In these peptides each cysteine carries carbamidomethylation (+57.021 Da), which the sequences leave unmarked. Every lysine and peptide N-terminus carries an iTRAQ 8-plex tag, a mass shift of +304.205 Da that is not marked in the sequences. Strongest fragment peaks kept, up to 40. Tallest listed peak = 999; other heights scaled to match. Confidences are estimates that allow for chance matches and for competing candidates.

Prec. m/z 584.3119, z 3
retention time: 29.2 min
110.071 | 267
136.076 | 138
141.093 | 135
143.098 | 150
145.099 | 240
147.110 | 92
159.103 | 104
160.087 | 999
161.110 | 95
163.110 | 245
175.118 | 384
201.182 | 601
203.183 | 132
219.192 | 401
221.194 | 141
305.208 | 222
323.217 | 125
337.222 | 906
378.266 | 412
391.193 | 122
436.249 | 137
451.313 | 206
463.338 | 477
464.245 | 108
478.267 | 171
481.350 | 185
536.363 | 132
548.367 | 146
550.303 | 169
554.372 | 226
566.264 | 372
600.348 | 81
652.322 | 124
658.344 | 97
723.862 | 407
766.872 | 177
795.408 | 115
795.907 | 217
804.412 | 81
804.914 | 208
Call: MTDKFESER
Estimated probability: 0.90
PTMs: only the fixed ones; Molecular formula: C61[13C]14H123N19[15N]2O24S; Calculated monoisotopic mass: 1749.9181 Da; Error: -2.4 ppm; Matched intensity: 13%; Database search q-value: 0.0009; Protein's organism: Penaeus vannamei; Neutral mass: 1749.914 Da
Peak labels:
m/z 175.118: y1
m/z 305.208: intact tag
m/z 391.193: y3
m/z 436.249: b1
m/z 550.303: y6²⁺
m/z 652.322: b3
m/z 658.344: y8²⁺

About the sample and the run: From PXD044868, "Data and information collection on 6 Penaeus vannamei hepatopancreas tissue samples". Sample organism: Penaeus vannamei. Sample conditions: material: hepatopancreas; treatment: white spot syndrome virus infection; time: 12 h post infection. Digest: trypsin. Acquisition instrument: Q Exactive HF.